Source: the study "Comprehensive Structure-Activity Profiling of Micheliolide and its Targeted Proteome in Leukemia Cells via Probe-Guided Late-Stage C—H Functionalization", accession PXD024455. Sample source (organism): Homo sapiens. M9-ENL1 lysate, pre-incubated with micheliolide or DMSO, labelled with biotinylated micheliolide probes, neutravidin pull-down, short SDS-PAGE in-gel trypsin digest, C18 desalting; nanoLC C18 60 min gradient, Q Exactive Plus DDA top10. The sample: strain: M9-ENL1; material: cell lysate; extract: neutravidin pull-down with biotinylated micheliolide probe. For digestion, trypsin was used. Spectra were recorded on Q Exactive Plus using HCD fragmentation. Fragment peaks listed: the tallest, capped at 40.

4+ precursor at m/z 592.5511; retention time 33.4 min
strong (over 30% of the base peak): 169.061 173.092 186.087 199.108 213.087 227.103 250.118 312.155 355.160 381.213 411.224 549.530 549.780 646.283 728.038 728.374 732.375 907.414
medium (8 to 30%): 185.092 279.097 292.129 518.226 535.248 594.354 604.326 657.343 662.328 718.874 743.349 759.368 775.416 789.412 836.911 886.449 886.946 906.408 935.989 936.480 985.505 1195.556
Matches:
1) ATPEQYQILKENYGQKEAEK, 0.90
Mods: none | Molecular formula: C104H163N27O36 | Theoretical neutral mass: 2366.1754 Da | Stretches of unproven order: A1-T2, P3-Q7, E11-Y13, K16-K20
Assigned peaks: 173.092 -> b2, 549.530 -> y18^4, 549.780 -> y18^4+i, 604.326 -> y5, 662.328 -> y11^2, 718.874 -> y12^2, 732.375 -> y6, 775.416 -> y13^2, 789.412 -> y7, 1195.556 -> y10